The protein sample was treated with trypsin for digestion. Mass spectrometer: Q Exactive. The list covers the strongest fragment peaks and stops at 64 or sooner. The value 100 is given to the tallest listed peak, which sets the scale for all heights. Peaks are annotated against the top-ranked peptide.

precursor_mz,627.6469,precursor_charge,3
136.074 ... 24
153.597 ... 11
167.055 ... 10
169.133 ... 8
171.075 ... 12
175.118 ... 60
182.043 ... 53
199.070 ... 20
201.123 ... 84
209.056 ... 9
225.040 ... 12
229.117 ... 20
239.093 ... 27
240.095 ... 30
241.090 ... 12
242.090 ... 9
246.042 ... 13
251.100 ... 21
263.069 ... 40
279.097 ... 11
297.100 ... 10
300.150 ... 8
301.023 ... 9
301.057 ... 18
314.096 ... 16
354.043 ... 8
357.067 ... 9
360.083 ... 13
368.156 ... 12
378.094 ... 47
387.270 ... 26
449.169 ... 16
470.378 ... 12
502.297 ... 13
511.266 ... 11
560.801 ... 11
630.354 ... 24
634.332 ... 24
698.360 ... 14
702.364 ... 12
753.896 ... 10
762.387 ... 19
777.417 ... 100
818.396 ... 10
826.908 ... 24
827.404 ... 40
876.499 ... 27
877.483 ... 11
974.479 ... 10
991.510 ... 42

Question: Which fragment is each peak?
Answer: 136.074 [imm. Y]; 175.118 [y1+]; 201.123 [a2+]; 229.117 [b2+]; 511.266 [y8++]; 560.801 [y9++]; 634.332 [y10++]; 698.360 [y11++]; 702.364 [y6+]; 762.387 [y12++]; 818.396 [y13-NH3++]; 826.908 [y13++]; 827.404 [y13++ M+1]

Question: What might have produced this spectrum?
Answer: DIEQQFVYRPLMGER
ID confidence: 99%
Other contenders: n/a
Probable co-eluting peptide: DM[Oxidation]DVFQDLVR (2+, m/z 627.29): 263.069 [b2+]; 378.094 [b3+]; 387.270 [y3+]; 502.297 [y4+]; 630.354 [y5+]; 777.417 [y6+]; 991.510 [y8+]